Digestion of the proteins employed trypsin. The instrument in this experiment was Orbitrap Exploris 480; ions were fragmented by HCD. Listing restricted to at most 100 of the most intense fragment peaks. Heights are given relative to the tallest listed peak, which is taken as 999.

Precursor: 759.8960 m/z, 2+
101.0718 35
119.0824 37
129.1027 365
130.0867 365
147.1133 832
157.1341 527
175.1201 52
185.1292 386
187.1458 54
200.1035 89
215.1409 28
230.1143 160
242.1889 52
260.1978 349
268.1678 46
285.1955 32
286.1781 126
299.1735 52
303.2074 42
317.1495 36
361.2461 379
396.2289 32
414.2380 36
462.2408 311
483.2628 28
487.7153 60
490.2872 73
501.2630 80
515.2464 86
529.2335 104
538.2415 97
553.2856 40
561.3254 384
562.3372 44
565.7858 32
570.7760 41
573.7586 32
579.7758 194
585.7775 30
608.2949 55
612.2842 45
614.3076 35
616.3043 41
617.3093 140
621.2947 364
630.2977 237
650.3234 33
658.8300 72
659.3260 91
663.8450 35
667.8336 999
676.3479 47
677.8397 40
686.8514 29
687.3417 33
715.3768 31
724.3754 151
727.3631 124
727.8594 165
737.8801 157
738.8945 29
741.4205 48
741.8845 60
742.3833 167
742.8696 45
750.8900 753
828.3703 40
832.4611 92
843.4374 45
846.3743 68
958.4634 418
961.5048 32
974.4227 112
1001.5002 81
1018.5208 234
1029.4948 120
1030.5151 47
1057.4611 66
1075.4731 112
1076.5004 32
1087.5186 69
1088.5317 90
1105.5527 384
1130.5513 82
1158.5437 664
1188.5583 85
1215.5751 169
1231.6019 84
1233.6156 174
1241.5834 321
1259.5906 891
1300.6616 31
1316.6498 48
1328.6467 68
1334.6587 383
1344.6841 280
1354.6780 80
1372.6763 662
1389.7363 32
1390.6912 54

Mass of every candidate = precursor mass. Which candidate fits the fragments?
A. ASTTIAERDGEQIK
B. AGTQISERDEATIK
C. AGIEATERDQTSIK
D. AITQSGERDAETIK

D
The b and y ions that match come to 7 for A, 20 for B, 8 for C and 31 for D.

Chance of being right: 0.99
Explained peaks:
101.0718 Q immonium
129.1027 y1-H2O
130.0867 y1-NH3
147.1133 y1
157.1341 a2
185.1292 b2
187.1458 int(IT-CO)
215.1409 int(IT)
230.1143 int(TQ)
242.1889 y2-H2O
260.1978 y2
268.1678 b3-H2O
286.1781 b3
317.1495 int(TQS)
361.2461 y3
396.2289 b4-H2O
414.2380 b4
483.2628 b5-H2O
490.2872 y4
501.2630 b5
515.2464 b10 2+
553.2856 y10 2+
561.3254 y5
570.7760 b11-H2O 2+
579.7758 b11 2+
617.3093 y11 2+
621.2947 b12-H2O 2+
630.2977 b12 2+
658.8300 y12-H2O 2+
659.3260 y6-NH3
667.8336 y12 2+
676.3479 y6
677.8397 b13-H2O 2+
686.8514 b13 2+
687.3417 b7
715.3768 y13-H2O 2+
724.3754 y13 2+
750.8900 precursor-H2O 2+
832.4611 y7
843.4374 b8
958.4634 b9
961.5048 y8
1001.5002 y9-NH3
1018.5208 y9
1029.4948 b10
1088.5317 y10-NH3
1105.5527 y10
1130.5513 a11
1158.5437 b11
1231.6019 a12
1233.6156 y11
1241.5834 b12-H2O
1259.5906 b12
1316.6498 y12-H2O
1334.6587 y12
1344.6841 a13
1354.6780 b13-H2O
1372.6763 b13